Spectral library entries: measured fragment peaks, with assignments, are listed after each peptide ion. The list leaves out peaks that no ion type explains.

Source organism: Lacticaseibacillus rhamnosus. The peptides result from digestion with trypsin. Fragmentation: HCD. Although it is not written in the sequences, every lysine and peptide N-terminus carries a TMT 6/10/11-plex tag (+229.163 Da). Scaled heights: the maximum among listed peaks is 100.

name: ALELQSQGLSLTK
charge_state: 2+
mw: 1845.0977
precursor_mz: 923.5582
peak_list:
- mz: 230.170
  intensity: 100
  assignment: "intact tag"
- mz: 301.207
  intensity: 40
  assignment: "b1+"
- mz: 376.276
  intensity: 46
  assignment: "y1+"
- mz: 414.292
  intensity: 21
  assignment: "b2+"
- mz: 477.326
  intensity: 33
  assignment: "y2+"
- mz: 515.341
  intensity: 22
  assignment: "a3+"
- mz: 543.334
  intensity: 66
  assignment: "b3+"
- mz: 590.407
  intensity: 30
  assignment: "y3+"
- mz: 656.418
  intensity: 52
  assignment: "b4+"
- mz: 677.442
  intensity: 42
  assignment: "y4+"
- mz: 784.475
  intensity: 68
  assignment: "b5+"
- mz: 847.545
  intensity: 52
  assignment: "y6+"
- mz: 871.502
  intensity: 22
  assignment: "b6+"
- mz: 914.545
  intensity: 35
  assignment: "p-H2O++"
- mz: 915.054
  intensity: 74
  assignment: "p-NH3++"
- mz: 975.602
  intensity: 21
  assignment: "y7+"
- mz: 1062.638
  intensity: 81
  assignment: "y8+"
- mz: 1169.665
  intensity: 25
  assignment: "b9+"
- mz: 1190.699
  intensity: 37
  assignment: "y9+"
- mz: 1256.716
  intensity: 22
  assignment: "b10+"
- mz: 1303.764
  intensity: 21
  assignment: "y10+"
Match confidence: firm, 99%

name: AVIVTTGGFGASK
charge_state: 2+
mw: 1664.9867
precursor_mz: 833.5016
peak_list:
- mz: 230.170
  intensity: 74
  assignment: "intact tag"
- mz: 273.212
  intensity: 22
  assignment: "a1+"
- mz: 301.207
  intensity: 46
  assignment: "b1+"
- mz: 372.279
  intensity: 15
  assignment: "a2+"
- mz: 376.276
  intensity: 27
  assignment: "y1+"
- mz: 400.275
  intensity: 86
  assignment: "b2+"
- mz: 463.309
  intensity: 20
  assignment: "y2+"
- mz: 477.266
  intensity: 17
  assignment: "y8++"
- mz: 485.366
  intensity: 16
  assignment: "a3+"
- mz: 513.360
  intensity: 100
  assignment: "b3+"
- mz: 591.366
  intensity: 31
  assignment: "y4+"
- mz: 612.429
  intensity: 63
  assignment: "b4+"
- mz: 713.476
  intensity: 24
  assignment: "b5+"
- mz: 795.462
  intensity: 20
  assignment: "y6+"
- mz: 814.529
  intensity: 12
  assignment: "b6+"
- mz: 852.481
  intensity: 32
  assignment: "y7+"
- mz: 928.559
  intensity: 13
  assignment: "b8+"
- mz: 953.526
  intensity: 28
  assignment: "y8+"
- mz: 1054.568
  intensity: 69
  assignment: "y9+"
- mz: 1153.646
  intensity: 48
  assignment: "y10+"
- mz: 1266.726
  intensity: 25
  assignment: "y11+"
- mz: 1290.720
  intensity: 12
  assignment: "b12+"
- mz: 1365.796
  intensity: 15
  assignment: "y12+"
Match confidence: firm, 99%

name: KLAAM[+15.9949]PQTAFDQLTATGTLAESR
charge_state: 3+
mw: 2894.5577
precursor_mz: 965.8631
peak_list:
- mz: 262.152
  intensity: 31
  assignment: "y2+"
- mz: 421.798
  intensity: 57
  assignment: "b4++"
- mz: 495.315
  intensity: 81
  assignment: "b5++"
- mz: 607.870
  intensity: 44
  assignment: "b7++"
- mz: 658.393
  intensity: 64
  assignment: "b8++"
- mz: 684.907
  intensity: 14
  assignment: "b9-H2O++"
- mz: 685.410
  intensity: 21
  assignment: "b9-H2O++ iso1"
- mz: 693.913
  intensity: 39
  assignment: "b9++"
- mz: 733.384
  intensity: 38
  assignment: "y7+"
- mz: 824.961
  intensity: 39
  assignment: "b11++"
- mz: 834.433
  intensity: 47
  assignment: "y8+"
- mz: 842.586
  intensity: 45
  assignment: "b4+"
- mz: 888.995
  intensity: 23
  assignment: "b12++"
- mz: 905.470
  intensity: 37
  assignment: "y9+"
- mz: 925.622
  intensity: 40
  assignment: "b5-CH4SO+"
- mz: 960.189
  intensity: 24
  assignment: "p-NH3+++"
- mz: 989.621
  intensity: 54
  assignment: "b5+"
- mz: 1006.515
  intensity: 100
  assignment: "y10+"
- mz: 1119.603
  intensity: 23
  assignment: "y11+"
- mz: 1247.661
  intensity: 36
  assignment: "y12+"
- mz: 1362.687
  intensity: 38
  assignment: "y13+"
- mz: 1509.752
  intensity: 31
  assignment: "y14+"
- mz: 1681.836
  intensity: 14
  assignment: "y16+"
Match confidence: firm, 99%

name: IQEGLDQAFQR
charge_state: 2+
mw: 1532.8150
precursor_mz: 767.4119
peak_list:
- mz: 120.081
  intensity: 28
  assignment: "imm(F)"
- mz: 175.119
  intensity: 48
  assignment: "y1+"
- mz: 230.171
  intensity: 83
  assignment: "intact tag"
- mz: 244.093
  intensity: 9
  assignment: "int(DQ)"
- mz: 286.151
  intensity: 14
  assignment: "y2-NH3+"
- mz: 303.179
  intensity: 13
  assignment: "y2+"
- mz: 315.260
  intensity: 43
  assignment: "a1+"
- mz: 343.255
  intensity: 64
  assignment: "b1+"
- mz: 471.311
  intensity: 26
  assignment: "b2+"
- mz: 521.284
  intensity: 11
  assignment: "y4+"
- mz: 572.365
  intensity: 11
  assignment: "a3+"
- mz: 600.356
  intensity: 30
  assignment: "b3+"
- mz: 632.320
  intensity: 8
  assignment: "y5-NH3+"
- mz: 649.343
  intensity: 100
  assignment: "y5+"
- mz: 657.378
  intensity: 25
  assignment: "b4+"
- mz: 758.410
  intensity: 18
  assignment: "p-H2O++"
- mz: 758.907
  intensity: 26
  assignment: "p-NH3++"
- mz: 770.462
  intensity: 16
  assignment: "b5+"
- mz: 885.489
  intensity: 86
  assignment: "b6+"
- mz: 934.470
  intensity: 39
  assignment: "y8+"
- mz: 1013.544
  intensity: 24
  assignment: "b7+"
- mz: 1063.516
  intensity: 20
  assignment: "y9+"
- mz: 1066.572
  intensity: 8
  assignment: "b8-H2O+"
- mz: 1084.583
  intensity: 40
  assignment: "b8+"
- mz: 1173.561
  intensity: 9
  assignment: "y10-H2O+"
- mz: 1174.554
  intensity: 17
  assignment: "y10-NH3+"
- mz: 1191.577
  intensity: 54
  assignment: "y10+"
- mz: 1231.646
  intensity: 17
  assignment: "b9+"
Match confidence: firm, 99%

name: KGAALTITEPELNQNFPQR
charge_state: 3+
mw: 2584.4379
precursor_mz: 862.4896
peak_list:
- mz: 400.229
  intensity: 27
  assignment: "y3+"
- mz: 450.308
  intensity: 39
  assignment: "b5++"
- mz: 491.824
  intensity: 23
  assignment: "b6-H2O++"
- mz: 500.831
  intensity: 91
  assignment: "b6++"
- mz: 557.375
  intensity: 50
  assignment: "b7++"
- mz: 598.891
  intensity: 45
  assignment: "b8-H2O++"
- mz: 607.893
  intensity: 56
  assignment: "b8++"
- mz: 621.817
  intensity: 21
  assignment: "y10++"
- mz: 663.411
  intensity: 42
  assignment: "b9-H2O++"
- mz: 672.418
  intensity: 40
  assignment: "b9++"
- mz: 786.521
  intensity: 23
  assignment: "b4+"
- mz: 903.447
  intensity: 20
  assignment: "y7+"
- mz: 1016.533
  intensity: 13
  assignment: "y8+"
- mz: 1242.621
  intensity: 100
  assignment: "y10+"
- mz: 1371.655
  intensity: 18
  assignment: "y11+"
- mz: 1372.669
  intensity: 22
  assignment: "y11+ iso1"
- mz: 1472.709
  intensity: 29
  assignment: "y12+"
Match confidence: firm, 99%

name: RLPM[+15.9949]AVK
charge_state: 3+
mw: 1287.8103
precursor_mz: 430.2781
peak_list:
- mz: 193.639
  intensity: 3
  assignment: "b1++"
- mz: 230.170
  intensity: 3
  assignment: "intact tag"
- mz: 250.180
  intensity: 1
  assignment: "b2++"
- mz: 290.194
  intensity: 2
  assignment: "b3-NH3++"
- mz: 363.712
  intensity: 1
  assignment: "b4-NH3++"
- mz: 376.276
  intensity: 10
  assignment: "y1+"
- mz: 386.272
  intensity: 1
  assignment: "b1+"
- mz: 408.945
  intensity: 100
  assignment: "p-CH4SO+++"
- mz: 424.273
  intensity: 2
  assignment: "p-H2O+++"
- mz: 475.344
  intensity: 7
  assignment: "y2+"
- mz: 482.329
  intensity: 9
  assignment: "b2-NH3+"
- mz: 546.381
  intensity: 7
  assignment: "y3+"
- mz: 629.423
  intensity: 1
  assignment: "y4-CH4SO+"
Match confidence: firm, 99%